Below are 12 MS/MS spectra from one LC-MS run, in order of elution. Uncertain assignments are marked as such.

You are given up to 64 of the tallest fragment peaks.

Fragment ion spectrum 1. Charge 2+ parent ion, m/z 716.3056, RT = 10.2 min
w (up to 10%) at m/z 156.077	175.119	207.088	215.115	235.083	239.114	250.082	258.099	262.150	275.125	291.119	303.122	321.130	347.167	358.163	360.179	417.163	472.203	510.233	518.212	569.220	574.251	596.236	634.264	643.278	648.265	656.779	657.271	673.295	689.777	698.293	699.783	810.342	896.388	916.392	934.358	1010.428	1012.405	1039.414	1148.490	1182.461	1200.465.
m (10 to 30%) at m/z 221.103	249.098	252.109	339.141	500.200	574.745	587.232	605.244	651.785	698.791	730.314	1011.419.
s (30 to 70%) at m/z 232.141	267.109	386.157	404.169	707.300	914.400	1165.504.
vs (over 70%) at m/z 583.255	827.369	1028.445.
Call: EHHNSPGYYDGR
Confidence: 75%
Fragment assignments:
175.12  y1
215.12  y2-NH3
232.14  y2
239.11  a2
249.10  b2-H2O
252.11  int HN
267.11  b2
275.13  int HH
321.13  int HNS-H2O
339.14  int HNS
347.17  y3
386.16  b3-H2O
404.17  b3
500.20  b4-H2O
510.23  y4
518.21  b4
574.25  y10-H2O 2+
574.75  y10-NH3 2+
583.26  y10 2+
587.23  b5-H2O
596.24  int PGYYD
605.24  b5
643.28  y11-NH3 2+
651.79  y11 2+
673.30  y5
707.30  prec-H2O 2+
730.31  y6
810.34  y7-NH3
827.37  y7
896.39  y8-H2O
914.40  y8
1010.43  y9-H2O
1011.42  y9-NH3
1028.45  y9
1165.50  y10
1182.46  b10-H2O
1200.47  b10

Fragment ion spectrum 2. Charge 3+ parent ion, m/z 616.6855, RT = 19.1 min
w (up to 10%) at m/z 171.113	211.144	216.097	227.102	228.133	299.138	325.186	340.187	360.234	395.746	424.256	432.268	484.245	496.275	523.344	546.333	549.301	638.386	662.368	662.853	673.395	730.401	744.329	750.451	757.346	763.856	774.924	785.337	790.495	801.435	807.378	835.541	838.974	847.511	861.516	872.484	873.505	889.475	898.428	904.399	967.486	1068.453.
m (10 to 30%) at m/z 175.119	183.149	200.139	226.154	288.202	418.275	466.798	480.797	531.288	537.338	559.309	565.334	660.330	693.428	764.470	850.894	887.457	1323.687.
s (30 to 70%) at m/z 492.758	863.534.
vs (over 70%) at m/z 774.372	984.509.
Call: VAKPKPEIPINENEIR as its M+1 isotope
Confidence: 99%
Elemental formula: C82H139N23O25
Fragment assignments:
171.11  b2
175.12  y1
183.15  int IP-CO
200.14  int AK
211.14  int IP
226.15  int KP
227.10  int PE
228.13  int IN
288.20  y2
325.19  int PIN
340.19  int PEI
432.27  b8 2+
480.80  b9 2+
484.25  y8-NH3 2+
492.76  y8 2+
531.29  y4
537.34  b10 2+
549.30  y9 2+
565.33  int PKPEI
660.33  y5
750.45  b7
757.35  y6-NH3
774.37  y6
774.92  y13 2+
835.54  a8
838.97  y14 2+
863.53  b8
887.46  y7
967.49  y8-NH3
984.51  y8
1323.69  y11

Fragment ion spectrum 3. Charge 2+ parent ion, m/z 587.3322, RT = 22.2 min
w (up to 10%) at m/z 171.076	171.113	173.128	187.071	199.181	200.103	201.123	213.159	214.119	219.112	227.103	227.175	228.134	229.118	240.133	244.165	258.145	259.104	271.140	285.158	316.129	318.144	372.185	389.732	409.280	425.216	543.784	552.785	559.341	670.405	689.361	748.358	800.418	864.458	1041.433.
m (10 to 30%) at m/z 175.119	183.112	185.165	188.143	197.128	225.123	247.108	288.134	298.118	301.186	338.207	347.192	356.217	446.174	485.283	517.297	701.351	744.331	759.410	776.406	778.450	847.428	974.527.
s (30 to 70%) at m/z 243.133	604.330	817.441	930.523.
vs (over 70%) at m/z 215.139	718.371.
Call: ELLVNSGLAEK as its M+1 isotope
Confidence: 99%
Elemental formula: C51H89N13O18
Fragment assignments:
171.11  int GL
185.17  int LV-CO
199.18  int LL-CO
213.16  int LV
214.12  int VN
215.14  a2
225.12  b2-H2O
227.18  int LL
243.13  b2
258.15  y2-H2O
259.10  int NSG
338.21  b3-H2O
347.19  y3
356.22  b3
372.19  int NSGL
517.30  y5
604.33  y6
701.35  y7-NH3
718.37  y7
800.42  y8-NH3
817.44  y8
930.52  y9

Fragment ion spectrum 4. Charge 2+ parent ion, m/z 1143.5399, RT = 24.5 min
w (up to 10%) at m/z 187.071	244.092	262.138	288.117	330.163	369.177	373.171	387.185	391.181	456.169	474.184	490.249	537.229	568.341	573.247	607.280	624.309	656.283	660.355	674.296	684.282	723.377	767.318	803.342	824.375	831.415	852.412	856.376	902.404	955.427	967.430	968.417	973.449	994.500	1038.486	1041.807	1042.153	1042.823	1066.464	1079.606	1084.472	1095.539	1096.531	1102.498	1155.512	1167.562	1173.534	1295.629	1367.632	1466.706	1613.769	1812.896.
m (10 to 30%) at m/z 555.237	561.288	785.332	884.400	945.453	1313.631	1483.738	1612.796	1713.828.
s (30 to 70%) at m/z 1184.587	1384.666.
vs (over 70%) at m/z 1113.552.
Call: [Carbamidomethyl]-EGETVTEVAEAPANGNVAVEDK
Confidence: 70%
Could also be: E[Carbamidomethyl]GETVTEVAEAPANGNVAVEDK (10%)
Fragment assignments, taking the likeliest candidate:
187.07  b1
244.09  b2
262.14  y2
288.12  int GET
330.16  int ETV
369.18  int AEAP
373.17  y3-H2O
387.19  int GETV
391.18  y3
456.17  b4-H2O
474.18  b4
490.25  y4
555.24  b5-H2O
561.29  y5
573.25  b5
656.28  b6-H2O
660.36  y6
674.30  b6
785.33  b7-H2O
803.34  b7
831.42  y8
884.40  b8-H2O
902.40  b8
945.45  y9
955.43  b9-H2O
973.45  b9
1084.47  b10-H2O
1095.54  y11-H2O
1096.53  y11-NH3
1102.50  b10
1113.55  y11
1155.51  b11-H2O
1167.56  y12-NH3
1173.53  b11
1184.59  y12
1295.63  y13-H2O
1313.63  y13
1367.63  y14-NH3
1384.67  y14
1466.71  y15-NH3
1483.74  y15
1612.80  y16
1713.83  y17
1812.90  y18

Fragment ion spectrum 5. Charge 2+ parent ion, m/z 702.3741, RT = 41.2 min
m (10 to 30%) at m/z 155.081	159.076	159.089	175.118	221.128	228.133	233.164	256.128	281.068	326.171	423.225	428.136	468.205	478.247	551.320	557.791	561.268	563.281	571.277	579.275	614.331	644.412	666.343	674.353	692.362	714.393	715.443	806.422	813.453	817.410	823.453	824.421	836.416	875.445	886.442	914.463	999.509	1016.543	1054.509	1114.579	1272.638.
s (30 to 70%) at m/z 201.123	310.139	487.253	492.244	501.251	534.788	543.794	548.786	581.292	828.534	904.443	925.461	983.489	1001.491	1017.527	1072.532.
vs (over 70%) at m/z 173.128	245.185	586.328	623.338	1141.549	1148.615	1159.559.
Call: TGPPDIKDTFSLL
Confidence: 99%
Elemental formula: C64H102N14O21
Fragment assignments:
159.08  b2
228.13  a3
245.19  y2
256.13  b3
310.14  int PPD
326.17  int PDI
423.23  int PPDI
468.21  b5
492.24  int KDTF
551.32  int PPDIK
563.28  b6-H2O
571.28  b11-H2O 2+
581.29  b6
614.33  y11-H2O 2+
623.34  y11 2+
666.34  int PPDIKD
692.36  b7-NH3
806.42  y7-NH3
823.45  y7
925.46  b9
1054.51  b10-H2O
1072.53  b10
1141.55  b11-H2O
1148.62  y10
1159.56  b11
1272.64  b12

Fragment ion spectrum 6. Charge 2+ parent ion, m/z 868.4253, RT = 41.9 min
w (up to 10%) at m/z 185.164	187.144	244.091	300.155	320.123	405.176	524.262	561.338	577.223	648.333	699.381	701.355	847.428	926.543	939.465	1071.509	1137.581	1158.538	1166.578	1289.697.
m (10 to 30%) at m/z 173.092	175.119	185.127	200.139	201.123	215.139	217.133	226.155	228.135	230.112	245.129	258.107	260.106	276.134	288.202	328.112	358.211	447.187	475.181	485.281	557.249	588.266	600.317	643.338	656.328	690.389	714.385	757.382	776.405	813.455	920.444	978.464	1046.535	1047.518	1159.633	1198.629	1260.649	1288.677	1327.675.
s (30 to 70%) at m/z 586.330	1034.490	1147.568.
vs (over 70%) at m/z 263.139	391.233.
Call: DDPFLLNYNPEELR as its M+1 isotope
Confidence: 99%
Elemental formula: C78H115N19O26
Fragment assignments:
175.12  y1
288.20  y2
328.11  b3
358.21  int PFL
447.19  a4
475.18  b4
588.27  b5
643.34  y5
701.36  b6
757.38  y6
920.44  y7
978.46  b8
1034.49  y8
1147.57  y9
1260.65  y10

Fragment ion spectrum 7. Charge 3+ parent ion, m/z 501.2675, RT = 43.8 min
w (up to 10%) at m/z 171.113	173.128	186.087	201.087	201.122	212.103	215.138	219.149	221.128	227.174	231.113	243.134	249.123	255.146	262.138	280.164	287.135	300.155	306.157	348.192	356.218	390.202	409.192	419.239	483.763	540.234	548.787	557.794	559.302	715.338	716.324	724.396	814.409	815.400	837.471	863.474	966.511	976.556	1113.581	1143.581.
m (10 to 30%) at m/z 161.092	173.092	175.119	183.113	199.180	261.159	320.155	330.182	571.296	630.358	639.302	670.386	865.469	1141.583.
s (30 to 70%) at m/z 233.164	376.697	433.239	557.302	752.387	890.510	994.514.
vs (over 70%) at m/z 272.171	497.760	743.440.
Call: RDHMVLLEFVTAA
Confidence: 99%
Elemental formula: C67H108N18O19S
Fragment assignments:
161.09  y2
173.09  int TA
173.13  int VT-CO
183.11  int VT-H2O
199.18  int LL-CO
201.12  int VT
215.14  int LE-CO
227.17  int LL
243.13  int LE
262.14  y3
320.16  b5 2+
330.18  int FVT-H2O
348.19  int FVT
356.22  int LLE
376.70  b6 2+
390.20  int LEF
409.19  b3
433.24  b7 2+
497.76  b8 2+
540.23  b4
571.30  b9 2+
639.30  b5
724.40  a6
752.39  b6
837.47  a7
865.47  b7
966.51  a8
994.51  b8
1113.58  a9
1141.58  b9

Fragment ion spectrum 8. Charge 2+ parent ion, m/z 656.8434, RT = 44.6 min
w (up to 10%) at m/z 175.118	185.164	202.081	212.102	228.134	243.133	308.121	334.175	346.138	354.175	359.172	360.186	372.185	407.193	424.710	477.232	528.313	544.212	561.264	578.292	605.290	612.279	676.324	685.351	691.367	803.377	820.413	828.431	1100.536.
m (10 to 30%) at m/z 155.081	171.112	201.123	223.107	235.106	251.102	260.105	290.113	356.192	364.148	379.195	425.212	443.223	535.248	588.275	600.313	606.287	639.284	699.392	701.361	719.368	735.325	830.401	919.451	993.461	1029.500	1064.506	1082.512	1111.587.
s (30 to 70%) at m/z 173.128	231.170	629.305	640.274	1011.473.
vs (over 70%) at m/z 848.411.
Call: YSGVGAAIEYAVL
Confidence: 99%
Elemental formula: C61H93N13O19
Fragment assignments:
171.11  int AV
223.11  a2
228.13  int VGA
231.17  y2
235.11  int YA
243.13  int IE
251.10  b2
290.11  b3-H2O
308.12  b3
334.18  int YAV
346.14  int EYA-H2O
364.15  int EYA
379.20  a4
407.19  b4
477.23  int AIEY
535.25  b6
578.29  a7
588.28  b7-H2O
606.29  b7
701.36  b8-H2O
719.37  b8
820.41  a9
830.40  b9-H2O
848.41  b9
993.46  b10-H2O
1011.47  b10
1064.51  b11-H2O
1082.51  b11

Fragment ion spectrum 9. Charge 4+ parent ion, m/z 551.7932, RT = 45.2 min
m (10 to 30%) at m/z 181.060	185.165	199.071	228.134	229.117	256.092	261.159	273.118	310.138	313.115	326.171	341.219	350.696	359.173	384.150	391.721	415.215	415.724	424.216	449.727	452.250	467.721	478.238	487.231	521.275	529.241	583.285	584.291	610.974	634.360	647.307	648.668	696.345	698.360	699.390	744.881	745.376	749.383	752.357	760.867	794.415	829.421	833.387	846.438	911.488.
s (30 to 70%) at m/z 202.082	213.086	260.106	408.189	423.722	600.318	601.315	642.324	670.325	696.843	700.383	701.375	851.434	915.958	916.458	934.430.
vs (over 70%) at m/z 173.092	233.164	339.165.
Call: IFLENVIRDAVTYTEH[Carbamidomethyl]AR
Confidence: 60%
Could also be: IFLENVIRDAVTYTE[Carbamidomethyl]HAR (10%)
Fragment assignments, taking the likeliest candidate:
233.16  a2
261.16  b2
408.19  y6-H2O 2+
467.72  y7 2+
610.97  y15 3+
648.67  y16 3+
670.33  y5
744.88  y12 2+
745.38  y12 2+ 13C
794.42  y13 2+
833.39  y6
851.43  y14 2+
915.96  y15 2+
916.46  y15 2+ 13C
934.43  y7

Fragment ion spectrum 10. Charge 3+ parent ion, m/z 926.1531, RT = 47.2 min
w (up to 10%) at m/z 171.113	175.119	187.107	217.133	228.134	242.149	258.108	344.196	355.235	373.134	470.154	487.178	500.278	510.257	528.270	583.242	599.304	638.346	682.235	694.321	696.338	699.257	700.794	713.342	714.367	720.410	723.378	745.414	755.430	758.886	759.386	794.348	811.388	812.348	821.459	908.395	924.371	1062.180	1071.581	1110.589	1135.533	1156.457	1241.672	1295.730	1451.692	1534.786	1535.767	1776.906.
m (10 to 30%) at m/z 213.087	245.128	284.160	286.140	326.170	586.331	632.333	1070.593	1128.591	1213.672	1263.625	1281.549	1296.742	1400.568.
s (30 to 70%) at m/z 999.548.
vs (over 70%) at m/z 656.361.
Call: KLPFAYTPDTELSAIEPFVPPSLDK as its M+1 isotope
Confidence: 90%
Elemental formula: C131H199N27O39
Fragment assignments:
344.20  int PFV
500.28  y9 2+
510.26  int PPSLD
638.35  y6-H2O
656.36  y6
720.41  b6
755.43  y7
758.89  b14-H2O 2+
759.39  b14-NH3 2+
821.46  b7
999.55  y9
1110.59  y10-H2O
1128.59  y10
1241.67  y11
1263.63  b11
1534.79  b14
1776.91  b16

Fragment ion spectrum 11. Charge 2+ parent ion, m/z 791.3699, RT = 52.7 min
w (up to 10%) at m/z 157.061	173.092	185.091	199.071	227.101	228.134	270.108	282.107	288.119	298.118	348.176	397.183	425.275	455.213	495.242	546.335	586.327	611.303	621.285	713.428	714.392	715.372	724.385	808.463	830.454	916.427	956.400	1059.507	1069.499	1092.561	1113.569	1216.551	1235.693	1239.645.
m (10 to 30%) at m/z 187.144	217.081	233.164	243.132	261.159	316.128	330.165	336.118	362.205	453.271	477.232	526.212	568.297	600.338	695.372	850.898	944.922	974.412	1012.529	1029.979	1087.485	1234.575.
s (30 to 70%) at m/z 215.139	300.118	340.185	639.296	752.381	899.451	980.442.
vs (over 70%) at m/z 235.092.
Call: DGYPSDPELIFLTD
Confidence: 90%
Elemental formula: C72H104N14O26
Fragment assignments:
217.08  y2-H2O
235.09  y2
282.11  int PSD-H2O
300.12  int PSD
330.17  y3-H2O
336.12  b3
340.19  int PEL
348.18  y3
362.21  int FLT
453.27  int PELI
455.21  int DPEL
477.23  y4-H2O
495.24  y4
526.21  int PSDPE
600.34  int PELIF
639.30  int PSDPEL
956.40  b9-H2O
974.41  b9
1087.49  b10
1216.55  b11-H2O
1234.58  b11

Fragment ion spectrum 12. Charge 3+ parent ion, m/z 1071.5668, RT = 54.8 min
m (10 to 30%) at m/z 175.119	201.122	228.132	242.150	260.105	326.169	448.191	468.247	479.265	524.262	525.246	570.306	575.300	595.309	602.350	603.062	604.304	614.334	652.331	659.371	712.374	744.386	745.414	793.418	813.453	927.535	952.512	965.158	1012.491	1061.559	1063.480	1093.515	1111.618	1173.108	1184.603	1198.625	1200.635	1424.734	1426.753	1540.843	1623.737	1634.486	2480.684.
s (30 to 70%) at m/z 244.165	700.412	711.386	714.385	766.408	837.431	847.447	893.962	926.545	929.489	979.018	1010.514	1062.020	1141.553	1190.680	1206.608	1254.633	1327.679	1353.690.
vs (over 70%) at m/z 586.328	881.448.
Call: LGRENPVDPDLPLAADIAVIMYTSGSTGLPK as its M+2 isotope
Confidence: 99%
Elemental formula: C142H232N36O46S
Fragment assignments:
244.17  y2
326.17  int PDL
468.25  int PLAAD
570.31  b5
602.35  y6
652.33  b12 2+
659.37  y7
744.39  b14 2+
766.41  b7
837.43  b16 2+
847.45  y9
881.45  b8
893.96  b17 2+
929.49  b18 2+
979.02  b19 2+
1010.51  y10
1093.52  b10
1141.55  y11
1206.61  b11
1254.63  y12
1353.69  y13
1424.73  y14

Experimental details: Species of origin: Nicotiana benthamiana. The study asks how TOR kinase regulates the chloroplast ppGpp synthase RSH3. Proteomic runs in Nicotiana benthamiana leaves test proximity labelling of proteins by TurboID-LST8 against a TurboID-YFP control (with or without co-expressed RSH3-GFP, 30 min or 2 h biotin). They also map phosphosites on immunoprecipitated RSH3 N-terminal region-GFP after TOR inhibition with AZD-8055 or a mock control. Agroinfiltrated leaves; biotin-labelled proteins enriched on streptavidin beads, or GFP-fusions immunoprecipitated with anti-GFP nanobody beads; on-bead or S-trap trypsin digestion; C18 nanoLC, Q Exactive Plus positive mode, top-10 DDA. Sample conditions: material: leaf; treatment: AZD-8055 (TOR inhibitor); dose: 10 µM. Proteins were proteolysed with trypsin. Peptides were fragmented with HCD.